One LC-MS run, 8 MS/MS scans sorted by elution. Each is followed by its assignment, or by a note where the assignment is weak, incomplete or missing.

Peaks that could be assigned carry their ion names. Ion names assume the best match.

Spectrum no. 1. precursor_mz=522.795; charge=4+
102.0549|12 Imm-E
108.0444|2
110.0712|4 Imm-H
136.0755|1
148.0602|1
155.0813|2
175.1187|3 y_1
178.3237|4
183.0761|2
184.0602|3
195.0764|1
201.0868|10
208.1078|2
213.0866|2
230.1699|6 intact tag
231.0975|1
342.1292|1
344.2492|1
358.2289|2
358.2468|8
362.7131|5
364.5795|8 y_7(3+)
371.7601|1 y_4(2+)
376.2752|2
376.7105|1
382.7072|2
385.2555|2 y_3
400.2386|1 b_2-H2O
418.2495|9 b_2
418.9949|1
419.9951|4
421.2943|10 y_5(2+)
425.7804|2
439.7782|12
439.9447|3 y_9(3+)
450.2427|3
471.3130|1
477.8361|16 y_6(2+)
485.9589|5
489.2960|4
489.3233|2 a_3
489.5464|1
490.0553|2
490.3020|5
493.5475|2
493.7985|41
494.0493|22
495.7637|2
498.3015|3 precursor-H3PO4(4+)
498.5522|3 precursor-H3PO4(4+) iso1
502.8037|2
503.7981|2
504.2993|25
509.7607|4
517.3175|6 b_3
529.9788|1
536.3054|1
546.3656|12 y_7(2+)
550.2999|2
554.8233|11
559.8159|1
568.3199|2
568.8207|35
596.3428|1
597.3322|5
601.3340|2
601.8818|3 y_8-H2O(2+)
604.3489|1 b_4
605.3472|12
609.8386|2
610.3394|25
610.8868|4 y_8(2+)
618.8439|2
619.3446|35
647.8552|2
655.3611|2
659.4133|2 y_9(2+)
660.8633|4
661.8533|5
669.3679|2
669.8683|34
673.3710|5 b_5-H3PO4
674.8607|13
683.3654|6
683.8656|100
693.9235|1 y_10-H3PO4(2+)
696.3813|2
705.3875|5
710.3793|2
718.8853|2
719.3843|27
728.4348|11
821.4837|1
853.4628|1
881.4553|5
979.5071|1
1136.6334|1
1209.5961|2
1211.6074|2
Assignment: [TMT6plex]-TSVSS[Phospho]PEHLVK[TMT6plex]PLR [90%]

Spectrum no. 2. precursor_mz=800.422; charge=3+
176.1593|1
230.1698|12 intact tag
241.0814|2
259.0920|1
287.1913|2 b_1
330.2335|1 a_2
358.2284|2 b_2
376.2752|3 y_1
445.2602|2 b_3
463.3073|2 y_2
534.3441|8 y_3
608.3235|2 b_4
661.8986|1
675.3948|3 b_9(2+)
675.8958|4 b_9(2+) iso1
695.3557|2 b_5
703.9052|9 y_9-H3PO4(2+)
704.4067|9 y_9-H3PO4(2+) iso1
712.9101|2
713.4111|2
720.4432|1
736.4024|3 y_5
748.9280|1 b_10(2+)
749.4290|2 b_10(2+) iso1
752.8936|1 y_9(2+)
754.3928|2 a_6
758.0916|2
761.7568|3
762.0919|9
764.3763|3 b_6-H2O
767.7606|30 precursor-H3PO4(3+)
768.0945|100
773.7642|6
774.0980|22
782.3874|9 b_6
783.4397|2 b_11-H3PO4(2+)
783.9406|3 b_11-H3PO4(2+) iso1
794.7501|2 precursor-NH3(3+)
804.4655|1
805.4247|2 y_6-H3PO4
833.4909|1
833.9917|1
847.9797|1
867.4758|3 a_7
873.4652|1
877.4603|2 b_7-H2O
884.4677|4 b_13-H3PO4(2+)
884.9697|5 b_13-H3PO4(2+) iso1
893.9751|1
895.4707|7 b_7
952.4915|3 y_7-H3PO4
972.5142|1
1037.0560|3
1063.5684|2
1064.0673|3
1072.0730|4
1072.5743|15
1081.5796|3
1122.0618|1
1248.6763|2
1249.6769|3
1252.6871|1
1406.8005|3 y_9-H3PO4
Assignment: [TMT6plex]-GASYSSIPK[TMT6plex]FS[Phospho]SDASK[TMT6plex] [98%]

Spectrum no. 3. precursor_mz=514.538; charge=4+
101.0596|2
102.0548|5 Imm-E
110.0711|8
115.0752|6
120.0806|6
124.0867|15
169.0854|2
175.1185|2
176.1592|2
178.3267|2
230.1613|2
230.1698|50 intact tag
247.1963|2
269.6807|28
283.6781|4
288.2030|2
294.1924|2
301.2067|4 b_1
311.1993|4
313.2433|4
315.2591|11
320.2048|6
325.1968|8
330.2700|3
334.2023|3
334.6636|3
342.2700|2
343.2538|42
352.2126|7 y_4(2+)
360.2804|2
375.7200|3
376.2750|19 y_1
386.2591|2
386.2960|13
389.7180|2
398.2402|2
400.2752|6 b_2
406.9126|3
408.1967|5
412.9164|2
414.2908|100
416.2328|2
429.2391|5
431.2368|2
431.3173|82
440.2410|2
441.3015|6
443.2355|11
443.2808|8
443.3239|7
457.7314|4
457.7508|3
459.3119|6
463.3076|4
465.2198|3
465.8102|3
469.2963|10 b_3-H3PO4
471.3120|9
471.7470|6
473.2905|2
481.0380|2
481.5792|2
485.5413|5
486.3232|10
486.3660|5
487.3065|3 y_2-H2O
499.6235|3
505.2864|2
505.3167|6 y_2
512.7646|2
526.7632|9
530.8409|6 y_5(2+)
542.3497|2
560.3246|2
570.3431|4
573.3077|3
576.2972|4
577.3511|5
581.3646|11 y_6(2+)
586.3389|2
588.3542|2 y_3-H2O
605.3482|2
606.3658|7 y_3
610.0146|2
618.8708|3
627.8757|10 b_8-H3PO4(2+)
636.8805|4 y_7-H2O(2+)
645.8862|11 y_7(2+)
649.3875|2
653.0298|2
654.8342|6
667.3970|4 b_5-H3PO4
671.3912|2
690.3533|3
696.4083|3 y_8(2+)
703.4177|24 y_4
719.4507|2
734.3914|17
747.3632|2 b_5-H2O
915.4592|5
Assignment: [TMT6plex]-AVS[Phospho]PTETK[TMT6plex]PTEK[TMT6plex] [99%]

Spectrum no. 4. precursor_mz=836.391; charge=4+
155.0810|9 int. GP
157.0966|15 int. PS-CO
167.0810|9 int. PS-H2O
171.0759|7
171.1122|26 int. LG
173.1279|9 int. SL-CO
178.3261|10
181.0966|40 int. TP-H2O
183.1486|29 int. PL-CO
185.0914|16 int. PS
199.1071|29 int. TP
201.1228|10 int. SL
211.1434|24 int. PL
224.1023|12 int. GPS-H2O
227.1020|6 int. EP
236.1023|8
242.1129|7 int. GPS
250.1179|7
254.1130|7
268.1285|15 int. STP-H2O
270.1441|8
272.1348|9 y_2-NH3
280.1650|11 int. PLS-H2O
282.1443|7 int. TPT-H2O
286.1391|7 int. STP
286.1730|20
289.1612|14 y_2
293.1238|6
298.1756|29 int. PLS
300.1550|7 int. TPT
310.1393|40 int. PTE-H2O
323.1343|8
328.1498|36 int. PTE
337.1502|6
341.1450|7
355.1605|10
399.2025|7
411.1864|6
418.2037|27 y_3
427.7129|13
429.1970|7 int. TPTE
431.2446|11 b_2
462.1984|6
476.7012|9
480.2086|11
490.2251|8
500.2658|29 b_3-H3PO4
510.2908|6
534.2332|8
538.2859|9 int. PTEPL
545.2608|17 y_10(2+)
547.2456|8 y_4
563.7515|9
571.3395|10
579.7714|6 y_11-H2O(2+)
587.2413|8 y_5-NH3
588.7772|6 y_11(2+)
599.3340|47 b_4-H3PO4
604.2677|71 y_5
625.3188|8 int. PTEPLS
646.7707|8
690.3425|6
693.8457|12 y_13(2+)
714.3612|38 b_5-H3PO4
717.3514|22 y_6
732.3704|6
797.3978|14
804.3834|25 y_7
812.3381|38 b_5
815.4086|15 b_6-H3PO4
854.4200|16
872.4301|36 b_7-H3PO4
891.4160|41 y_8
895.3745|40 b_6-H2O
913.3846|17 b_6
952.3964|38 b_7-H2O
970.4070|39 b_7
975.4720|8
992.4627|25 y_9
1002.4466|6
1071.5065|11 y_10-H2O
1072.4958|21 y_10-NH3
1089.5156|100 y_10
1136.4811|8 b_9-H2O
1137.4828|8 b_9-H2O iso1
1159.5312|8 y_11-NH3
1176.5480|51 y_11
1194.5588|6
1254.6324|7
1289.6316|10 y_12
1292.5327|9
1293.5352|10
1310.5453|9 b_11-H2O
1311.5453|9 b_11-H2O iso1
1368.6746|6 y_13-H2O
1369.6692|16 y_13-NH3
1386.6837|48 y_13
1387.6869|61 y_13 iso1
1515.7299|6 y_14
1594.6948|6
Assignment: [TMT6plex]-SNS[Phospho]VDTGPSSSLSTPTEPLSPTSSLGEERN [95%]; else [TMT6plex]-S[Phospho]NSVDTGPSSSLSTPTEPLSPTSSLGEERN [5%]

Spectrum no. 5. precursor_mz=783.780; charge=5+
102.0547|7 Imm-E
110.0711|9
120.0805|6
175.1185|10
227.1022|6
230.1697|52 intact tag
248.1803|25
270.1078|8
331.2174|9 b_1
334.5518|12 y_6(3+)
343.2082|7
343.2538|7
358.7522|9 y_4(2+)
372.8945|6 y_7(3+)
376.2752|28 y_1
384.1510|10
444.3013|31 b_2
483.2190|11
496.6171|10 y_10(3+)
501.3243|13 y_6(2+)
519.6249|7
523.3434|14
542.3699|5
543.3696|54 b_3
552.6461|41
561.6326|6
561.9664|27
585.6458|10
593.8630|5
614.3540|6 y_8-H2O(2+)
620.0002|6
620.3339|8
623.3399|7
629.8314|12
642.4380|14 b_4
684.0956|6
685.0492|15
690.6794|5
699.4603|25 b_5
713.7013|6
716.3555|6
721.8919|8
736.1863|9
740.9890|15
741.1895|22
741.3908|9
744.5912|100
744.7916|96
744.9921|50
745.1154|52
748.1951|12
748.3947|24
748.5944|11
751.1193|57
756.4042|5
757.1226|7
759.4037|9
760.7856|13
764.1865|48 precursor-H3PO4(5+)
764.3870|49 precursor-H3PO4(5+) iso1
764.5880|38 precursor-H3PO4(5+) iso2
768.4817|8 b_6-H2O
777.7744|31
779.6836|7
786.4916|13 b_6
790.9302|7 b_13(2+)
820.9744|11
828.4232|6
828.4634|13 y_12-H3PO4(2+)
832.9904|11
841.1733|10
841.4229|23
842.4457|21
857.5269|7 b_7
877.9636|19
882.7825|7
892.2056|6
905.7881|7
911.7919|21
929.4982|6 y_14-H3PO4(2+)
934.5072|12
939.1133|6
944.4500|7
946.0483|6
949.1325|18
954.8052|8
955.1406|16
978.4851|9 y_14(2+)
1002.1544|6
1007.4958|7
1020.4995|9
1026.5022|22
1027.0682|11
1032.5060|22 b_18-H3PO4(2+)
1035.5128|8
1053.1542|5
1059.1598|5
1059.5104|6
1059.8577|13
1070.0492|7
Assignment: [TMT6plex]-TLVVGSAESYTSRPS[Phospho]DSDVS[Phospho]LEEDREALRK[TMT6plex] [35%]; else [TMT6plex]-TLVVGSAES[Phospho]YTSRPSDSDVS[Phospho]LEEDREALRK[TMT6plex] [35%]; else [TMT6plex]-TLVVGSAESYTS[Phospho]RPSDSDVS[Phospho]LEEDREALRK[TMT6plex] [15%]; else [TMT6plex]-TLVVGSAESYT[Phospho]SRPSDSDVS[Phospho]LEEDREALRK[TMT6plex] [5%]

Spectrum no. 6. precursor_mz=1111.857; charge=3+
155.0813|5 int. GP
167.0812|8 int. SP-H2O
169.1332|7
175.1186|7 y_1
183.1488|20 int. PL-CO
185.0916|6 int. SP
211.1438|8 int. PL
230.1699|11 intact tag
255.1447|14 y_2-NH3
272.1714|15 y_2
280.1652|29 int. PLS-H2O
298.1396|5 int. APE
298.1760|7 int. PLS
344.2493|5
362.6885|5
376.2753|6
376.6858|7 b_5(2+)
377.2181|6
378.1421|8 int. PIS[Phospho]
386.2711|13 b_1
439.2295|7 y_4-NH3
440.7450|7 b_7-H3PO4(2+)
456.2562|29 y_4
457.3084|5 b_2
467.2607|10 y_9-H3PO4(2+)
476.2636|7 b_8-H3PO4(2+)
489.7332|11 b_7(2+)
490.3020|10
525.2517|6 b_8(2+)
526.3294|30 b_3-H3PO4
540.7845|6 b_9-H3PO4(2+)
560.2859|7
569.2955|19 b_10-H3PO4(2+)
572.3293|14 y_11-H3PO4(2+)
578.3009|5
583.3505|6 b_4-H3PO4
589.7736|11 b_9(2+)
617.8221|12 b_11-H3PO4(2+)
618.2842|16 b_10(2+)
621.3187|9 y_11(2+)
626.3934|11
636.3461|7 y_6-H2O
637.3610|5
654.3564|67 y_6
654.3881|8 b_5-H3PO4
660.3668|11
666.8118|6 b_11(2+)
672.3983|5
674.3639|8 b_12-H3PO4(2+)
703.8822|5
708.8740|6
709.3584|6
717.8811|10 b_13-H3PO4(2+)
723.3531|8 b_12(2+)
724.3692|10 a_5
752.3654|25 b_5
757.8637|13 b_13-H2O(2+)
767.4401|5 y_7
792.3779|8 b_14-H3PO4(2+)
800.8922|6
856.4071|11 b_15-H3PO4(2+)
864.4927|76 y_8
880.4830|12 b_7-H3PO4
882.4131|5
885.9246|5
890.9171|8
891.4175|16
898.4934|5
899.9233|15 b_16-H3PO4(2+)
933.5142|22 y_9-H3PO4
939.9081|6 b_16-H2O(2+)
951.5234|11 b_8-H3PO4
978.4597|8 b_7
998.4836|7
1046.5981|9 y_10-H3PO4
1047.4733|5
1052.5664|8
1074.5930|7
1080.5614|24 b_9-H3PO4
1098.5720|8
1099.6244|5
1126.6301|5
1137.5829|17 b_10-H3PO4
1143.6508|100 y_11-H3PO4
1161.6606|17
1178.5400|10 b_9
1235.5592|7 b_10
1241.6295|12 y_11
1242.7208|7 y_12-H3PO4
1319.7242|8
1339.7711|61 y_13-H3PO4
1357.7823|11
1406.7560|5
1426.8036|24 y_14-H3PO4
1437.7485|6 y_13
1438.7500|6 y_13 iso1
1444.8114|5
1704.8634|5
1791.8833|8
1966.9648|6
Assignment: [TMT6plex]-RAS[Phospho]GAPEAEGPLSC[Methylthio]QSPVPIS[Phospho]PLPTPSPR [99%]

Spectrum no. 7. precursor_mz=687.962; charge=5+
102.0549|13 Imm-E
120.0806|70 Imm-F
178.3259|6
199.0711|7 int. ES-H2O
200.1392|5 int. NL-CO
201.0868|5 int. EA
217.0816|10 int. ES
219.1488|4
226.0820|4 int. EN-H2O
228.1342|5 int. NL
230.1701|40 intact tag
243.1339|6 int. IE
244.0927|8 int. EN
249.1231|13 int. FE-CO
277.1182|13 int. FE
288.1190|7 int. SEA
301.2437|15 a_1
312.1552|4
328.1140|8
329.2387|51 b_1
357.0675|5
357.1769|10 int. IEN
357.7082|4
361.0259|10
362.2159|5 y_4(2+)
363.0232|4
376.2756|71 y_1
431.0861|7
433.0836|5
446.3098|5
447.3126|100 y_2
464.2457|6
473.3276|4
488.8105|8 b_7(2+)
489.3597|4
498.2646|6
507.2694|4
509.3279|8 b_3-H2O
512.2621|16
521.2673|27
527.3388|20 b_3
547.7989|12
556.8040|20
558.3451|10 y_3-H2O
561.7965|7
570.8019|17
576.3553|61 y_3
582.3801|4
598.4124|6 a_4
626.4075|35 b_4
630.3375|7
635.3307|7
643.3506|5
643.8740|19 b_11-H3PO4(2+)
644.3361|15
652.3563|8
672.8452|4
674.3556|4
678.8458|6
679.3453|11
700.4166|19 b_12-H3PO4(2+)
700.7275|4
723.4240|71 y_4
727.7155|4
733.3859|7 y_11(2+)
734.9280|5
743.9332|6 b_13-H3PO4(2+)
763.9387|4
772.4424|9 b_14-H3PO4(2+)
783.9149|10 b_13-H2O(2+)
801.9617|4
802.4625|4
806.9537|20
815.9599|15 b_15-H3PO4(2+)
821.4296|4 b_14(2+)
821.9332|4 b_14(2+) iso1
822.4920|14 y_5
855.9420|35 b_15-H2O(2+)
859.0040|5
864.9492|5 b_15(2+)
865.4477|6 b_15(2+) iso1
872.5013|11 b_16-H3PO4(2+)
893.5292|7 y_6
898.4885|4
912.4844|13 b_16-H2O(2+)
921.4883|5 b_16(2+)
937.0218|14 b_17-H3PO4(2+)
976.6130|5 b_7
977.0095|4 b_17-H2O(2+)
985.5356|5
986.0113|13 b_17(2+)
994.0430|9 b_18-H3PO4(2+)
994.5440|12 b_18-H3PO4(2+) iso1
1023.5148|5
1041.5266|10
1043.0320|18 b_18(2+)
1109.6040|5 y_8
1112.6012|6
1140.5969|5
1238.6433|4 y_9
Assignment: [TMT6plex]-VPTVPPRPGSS[Phospho]LSGSIENLESEAVFEAK[TMT6plex] [60%]; else [TMT6plex]-VPTVPPRPGS[Phospho]SLSGSIENLESEAVFEAK[TMT6plex] [35%]

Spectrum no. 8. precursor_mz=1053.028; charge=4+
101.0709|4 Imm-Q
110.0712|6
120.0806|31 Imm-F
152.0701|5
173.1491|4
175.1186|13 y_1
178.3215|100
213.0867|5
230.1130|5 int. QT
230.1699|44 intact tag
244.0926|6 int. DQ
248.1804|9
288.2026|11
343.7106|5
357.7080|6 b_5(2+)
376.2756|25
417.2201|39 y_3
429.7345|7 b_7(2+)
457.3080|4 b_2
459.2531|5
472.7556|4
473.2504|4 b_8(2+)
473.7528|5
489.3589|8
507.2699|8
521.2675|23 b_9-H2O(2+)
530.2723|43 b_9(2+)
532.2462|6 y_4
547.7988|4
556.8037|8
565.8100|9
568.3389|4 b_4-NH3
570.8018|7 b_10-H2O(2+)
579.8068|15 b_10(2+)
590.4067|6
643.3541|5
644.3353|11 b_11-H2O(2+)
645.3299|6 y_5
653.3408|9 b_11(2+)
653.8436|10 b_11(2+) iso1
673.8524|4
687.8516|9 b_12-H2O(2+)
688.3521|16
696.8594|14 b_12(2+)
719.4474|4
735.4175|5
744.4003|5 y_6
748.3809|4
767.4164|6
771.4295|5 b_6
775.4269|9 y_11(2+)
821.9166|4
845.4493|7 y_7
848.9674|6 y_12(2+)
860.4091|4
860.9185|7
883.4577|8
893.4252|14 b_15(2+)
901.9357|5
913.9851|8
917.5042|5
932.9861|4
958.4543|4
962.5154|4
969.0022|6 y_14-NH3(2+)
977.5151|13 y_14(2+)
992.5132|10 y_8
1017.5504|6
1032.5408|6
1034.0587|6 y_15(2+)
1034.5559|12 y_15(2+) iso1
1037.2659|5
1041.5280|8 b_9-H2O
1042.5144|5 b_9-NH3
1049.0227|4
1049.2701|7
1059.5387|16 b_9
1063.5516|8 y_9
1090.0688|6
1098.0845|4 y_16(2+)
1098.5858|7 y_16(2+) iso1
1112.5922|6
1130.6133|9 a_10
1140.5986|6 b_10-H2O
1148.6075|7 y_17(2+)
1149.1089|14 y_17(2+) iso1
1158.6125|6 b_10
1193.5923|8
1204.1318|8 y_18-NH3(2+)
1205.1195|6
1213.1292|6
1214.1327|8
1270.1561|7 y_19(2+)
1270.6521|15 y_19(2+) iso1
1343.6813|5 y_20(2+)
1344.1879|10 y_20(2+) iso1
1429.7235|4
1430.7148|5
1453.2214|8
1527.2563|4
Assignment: [TMT6plex]-RAGAEGSSNVFSMFDQTQIQEFK[TMT6plex]EAFTVIDQNR [99%]

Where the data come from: Taxon: Mus musculus. Experimental condition: strain: C57BL/6J; material: quadriceps muscle; extract: TiO2 phosphopeptide enrichment (acetyl-lysine flow-through); sex: female; mixed groups: young, aged, aged + Corylin, pooled reference. Protease for the digest: trypsin. Recorded on Orbitrap Fusion Lumos.